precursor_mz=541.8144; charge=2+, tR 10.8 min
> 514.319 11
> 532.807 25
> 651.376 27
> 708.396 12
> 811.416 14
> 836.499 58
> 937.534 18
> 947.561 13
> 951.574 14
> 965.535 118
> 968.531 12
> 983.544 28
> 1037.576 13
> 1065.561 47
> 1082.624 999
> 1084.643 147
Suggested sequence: RLLMHGKEV
Assignment confidence: confident
Theoretical neutral mass: 1081.6066 Da
Intensity explained: 82%
Backbone bonds with an ion: 5 of 8
Peak labels: 514.319 = b(4) | 651.376 = b(5) +H | 708.396 = b(6) +G | 836.499 = b(7) +K | 965.535 = b(8) +E | 937.534 = a(8) | 532.807 = prec-H2O++ | 1082.624 = prec

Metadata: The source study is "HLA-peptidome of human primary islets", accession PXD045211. The sample derives from Homo sapiens. Sample details: material: pancreatic islets; clinical group: non-diabetic donor; treatment: none (untreated); extract: HLA class I-bound peptides (W6/32 immunoprecipitation). Protease: none. Measured on timsTOF SCP.